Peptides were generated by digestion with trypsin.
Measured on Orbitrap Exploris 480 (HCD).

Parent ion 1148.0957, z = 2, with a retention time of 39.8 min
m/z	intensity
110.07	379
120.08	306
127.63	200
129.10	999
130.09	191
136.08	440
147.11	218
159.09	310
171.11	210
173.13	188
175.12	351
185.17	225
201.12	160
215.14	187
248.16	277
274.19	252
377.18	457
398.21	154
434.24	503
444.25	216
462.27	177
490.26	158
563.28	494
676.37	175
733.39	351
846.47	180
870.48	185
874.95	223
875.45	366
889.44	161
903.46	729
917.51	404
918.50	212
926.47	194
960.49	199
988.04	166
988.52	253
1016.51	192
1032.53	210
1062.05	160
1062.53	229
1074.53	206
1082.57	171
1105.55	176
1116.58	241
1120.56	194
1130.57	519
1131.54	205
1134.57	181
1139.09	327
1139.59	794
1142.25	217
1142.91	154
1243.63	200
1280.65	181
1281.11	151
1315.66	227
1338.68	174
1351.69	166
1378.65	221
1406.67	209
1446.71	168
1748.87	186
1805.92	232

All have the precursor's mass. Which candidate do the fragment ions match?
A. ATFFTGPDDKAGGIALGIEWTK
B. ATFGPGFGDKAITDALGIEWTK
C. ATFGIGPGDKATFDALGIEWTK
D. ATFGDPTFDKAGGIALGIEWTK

C, sequence ATFGIGPGDKATFDALGIEWTK. The counts of b and y ions that match are 11 for A, 13 for B, 21 for C and 12 for D.

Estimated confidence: 0.99
Peak labels: y(1)-H2O+ 129.10 | prec-NH3++ 1139.59 | y(17)++ 903.46 | y(3)+ 434.24 | y(4)+ 563.28 | b(4)+ 377.18 | y(8)+ 917.51 | y(16)++ isotope 875.45 | y(6)+ 733.39 | prec-H2O++ 1139.09 | imm(W) 159.09 | imm(F) 120.08 | y(2)+ 248.16 | y(19)++ 988.52 | b(12)+ 1116.58 | y(17)+ 1805.92 | y(16)++ 874.95 | b(14)+ 1378.65 | y(1)+ 147.11 | int GI 171.11 | y(9)+ 1032.53 | b(10)-H2O+ 926.47 | y(1)-NH3+ 130.09 | y(16)+ 1748.87 | y(11)+ 1280.65 | y(7)+ 846.47 | a(5)+ 462.27 | y(5)+ 676.37 | y(12)+ 1351.69 | y(20)++ 1062.05 | b(5)+ 490.26 | int PGDK 398.21